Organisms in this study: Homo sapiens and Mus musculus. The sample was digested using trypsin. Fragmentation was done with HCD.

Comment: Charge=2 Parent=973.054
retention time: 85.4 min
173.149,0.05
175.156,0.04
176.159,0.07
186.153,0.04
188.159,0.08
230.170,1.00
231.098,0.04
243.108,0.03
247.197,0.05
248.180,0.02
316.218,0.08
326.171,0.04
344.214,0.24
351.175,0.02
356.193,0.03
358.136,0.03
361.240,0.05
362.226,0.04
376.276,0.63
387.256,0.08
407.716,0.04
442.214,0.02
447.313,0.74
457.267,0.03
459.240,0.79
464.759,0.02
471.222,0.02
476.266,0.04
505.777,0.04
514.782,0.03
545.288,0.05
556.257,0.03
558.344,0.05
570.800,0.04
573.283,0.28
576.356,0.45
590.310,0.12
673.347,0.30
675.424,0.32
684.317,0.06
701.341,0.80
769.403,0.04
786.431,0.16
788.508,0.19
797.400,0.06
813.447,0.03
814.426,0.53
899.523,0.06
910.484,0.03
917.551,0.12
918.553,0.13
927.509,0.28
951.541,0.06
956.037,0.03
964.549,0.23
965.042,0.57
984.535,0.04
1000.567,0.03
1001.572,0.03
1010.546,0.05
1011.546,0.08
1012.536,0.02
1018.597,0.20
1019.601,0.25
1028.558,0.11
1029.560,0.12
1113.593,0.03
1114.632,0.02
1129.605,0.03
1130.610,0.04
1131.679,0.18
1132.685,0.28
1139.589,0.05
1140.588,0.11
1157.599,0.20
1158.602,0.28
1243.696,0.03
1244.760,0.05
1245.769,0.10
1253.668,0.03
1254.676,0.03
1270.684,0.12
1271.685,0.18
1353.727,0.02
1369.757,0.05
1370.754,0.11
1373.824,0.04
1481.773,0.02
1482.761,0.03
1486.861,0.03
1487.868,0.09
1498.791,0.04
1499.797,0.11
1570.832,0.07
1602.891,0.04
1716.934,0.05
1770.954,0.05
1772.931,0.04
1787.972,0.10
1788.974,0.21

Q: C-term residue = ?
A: Residue: lysine (K).

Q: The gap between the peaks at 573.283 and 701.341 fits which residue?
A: Gap 128.058: glutamine (Q), residue mass 128.059.

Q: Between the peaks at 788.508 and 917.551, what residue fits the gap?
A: The gap is 129.043, which matches glutamate (E), residue mass 129.043.

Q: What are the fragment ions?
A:
ion	m/z
y(1)	376.276
y(2)	447.313
y(3)	576.356
y(4)	675.424
y(5)	788.508
y(6)	917.551
y(7)	1018.597
y(8)	1131.679
y(9)	1244.760
y(11)	1486.861
b(1)	344.214
b(2)	459.240
b(3)	573.283
b(4)	701.341
b(5)	814.426
b(6)	927.509
b(7)	1028.558
b(8)	1157.599
b(9)	1270.684
b(10)	1369.757
b(11)	1498.791
y(3)-H2O	558.344
y(7)-NH3	1001.572
b(2)-NH3	442.214
b(3)-NH3	556.257
b(4)-NH3	684.317
b(5)-NH3	797.400
b(6)-NH3	910.484
b(7)-H2O	1010.546
b(8)-H2O	1139.589
b(9)-NH3	1253.668
b(11)-NH3	1481.773
a(1)	316.218
a(3)	545.288
a(4)	673.347
a(5)	786.431
a(7)	1000.567
a(8)	1129.605
precursor-NH3++	964.549
int. TE	231.098
int. NQ	243.108
int. NQI	356.193
int. DNQ	358.136
int. ILTE	457.267
int. DNQI	471.222
cleaved tag	230.170
y(6) isotope	918.553
y(7) isotope	1019.601
b(7) isotope	1029.560
a(8) isotope	1130.610
b(8) isotope	1158.602
b(9)-NH3 isotope	1254.676

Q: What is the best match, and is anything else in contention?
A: [TMT6plex]-NDNQILTEIVEAK[TMT6plex] (99%)

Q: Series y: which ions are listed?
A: y1, y2, y3, y4, y5, y6, y7, y8, y9 and y11.